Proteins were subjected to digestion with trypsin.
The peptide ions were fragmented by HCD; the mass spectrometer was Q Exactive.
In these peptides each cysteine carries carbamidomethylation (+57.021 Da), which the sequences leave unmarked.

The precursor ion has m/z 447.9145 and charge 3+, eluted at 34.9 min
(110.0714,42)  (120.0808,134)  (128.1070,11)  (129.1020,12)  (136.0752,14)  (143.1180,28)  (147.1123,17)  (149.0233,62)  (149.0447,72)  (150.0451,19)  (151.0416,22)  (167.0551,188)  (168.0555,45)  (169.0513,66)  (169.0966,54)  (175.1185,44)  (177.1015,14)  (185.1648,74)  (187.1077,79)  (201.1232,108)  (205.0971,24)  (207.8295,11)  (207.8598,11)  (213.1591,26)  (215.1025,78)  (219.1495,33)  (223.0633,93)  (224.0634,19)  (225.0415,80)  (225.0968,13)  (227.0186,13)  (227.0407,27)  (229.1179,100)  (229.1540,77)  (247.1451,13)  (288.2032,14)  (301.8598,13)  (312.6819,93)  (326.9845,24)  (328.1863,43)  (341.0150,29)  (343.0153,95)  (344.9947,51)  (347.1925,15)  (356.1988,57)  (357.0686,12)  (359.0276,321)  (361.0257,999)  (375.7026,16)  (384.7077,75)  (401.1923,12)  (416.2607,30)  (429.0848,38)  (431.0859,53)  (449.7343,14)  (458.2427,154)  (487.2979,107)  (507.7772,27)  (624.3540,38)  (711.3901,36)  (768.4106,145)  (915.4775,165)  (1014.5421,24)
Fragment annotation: y1 +R (175.12); y2 +L (288.20); y3 +Q (416.26); y4 +A (487.30); y5 +H (624.35); y5^2 (312.68); y6 +S (711.39); y6^2 (356.20); y7 +G (768.41); y7^2 (384.71); y8 +F (915.48); y8^2 (458.24); y9 +V (1014.54); y9^2 (507.78); b2 +VD (215.10); b3 +L (328.19); y6-H2O^2 (347.19); y7-H2O^2 (375.70); y8-NH3^2 (449.73); a2 (187.11); imm(H) (110.07); imm(F) (120.08)
ID: VDLVFGSHAQLR - 99%
Mods: none
Molecular formula: C60H96N18O17
Error: +1.2 ppm
Intensity explained: 32%
Backbone bonds with an ion: 10 of 11
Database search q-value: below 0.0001
Precursor neutral mass: 1340.722 Da
Stretches of unproven order: V1-D2